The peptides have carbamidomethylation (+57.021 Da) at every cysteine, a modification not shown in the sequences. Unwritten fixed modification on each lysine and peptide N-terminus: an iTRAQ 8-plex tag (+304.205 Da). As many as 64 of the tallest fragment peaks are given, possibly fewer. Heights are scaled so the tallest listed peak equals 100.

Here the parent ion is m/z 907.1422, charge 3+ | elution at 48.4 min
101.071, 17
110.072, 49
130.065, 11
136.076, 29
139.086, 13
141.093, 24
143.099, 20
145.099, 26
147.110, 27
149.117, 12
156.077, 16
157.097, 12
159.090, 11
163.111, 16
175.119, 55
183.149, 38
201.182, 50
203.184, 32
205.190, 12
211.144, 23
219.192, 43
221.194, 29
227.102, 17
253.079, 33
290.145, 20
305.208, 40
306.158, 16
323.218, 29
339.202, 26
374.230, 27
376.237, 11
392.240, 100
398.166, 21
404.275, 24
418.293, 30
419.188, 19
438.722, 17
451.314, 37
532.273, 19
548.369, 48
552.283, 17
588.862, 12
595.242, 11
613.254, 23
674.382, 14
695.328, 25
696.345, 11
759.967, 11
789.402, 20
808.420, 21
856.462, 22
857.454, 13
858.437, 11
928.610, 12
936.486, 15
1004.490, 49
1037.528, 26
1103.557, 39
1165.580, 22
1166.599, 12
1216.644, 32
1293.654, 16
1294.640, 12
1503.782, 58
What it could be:
1. SPGQDSQVLPLQQTQLYIEDR (confidence 0.99)
Mods: only the fixed ones | Mass error: -3.1 ppm | Share of listed intensity explained: 42% | Cleavages seen: 16 of 20 | Source protein: Palmitoyl-protein thioesterase 1 (C7M84_011269, A0A423T1T1) | Protein positions: 115-135 | Organism: Penaeus vannamei | Neutral mass: 2718.405 Da | Cleavage: one end was not made by the enzyme | Stretches of unproven order: P2-Q4, S6-Q7, P10-L11
Peak labels:
- Q immonium, 101.071
- Y immonium, 136.076
- y(1), 175.119
- y(2), 290.145
- internal PLQ, 339.202
- b(1), 392.240
- internal PGQD, 398.166
- y(3), 419.188
- y(4), 532.273
- internal PGQDSQ, 613.254
- b(4), 674.382
- y(5), 695.328
- b(5), 789.402
- y(6), 808.420
- b(6)-18, 858.437
- y(7), 936.486
- b(7), 1004.490
- y(8), 1037.528
- b(8), 1103.557
- y(9), 1165.580
- b(9), 1216.644
- y(10), 1293.654
- y(12), 1503.782

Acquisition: The specimen is from Penaeus vannamei. Recorded for this sample: material: hepatopancreas; treatment: white spot syndrome virus infection; time: 12 h post infection. Proteolysis: trypsin. The experiment used Q Exactive HF as its mass spectrometer.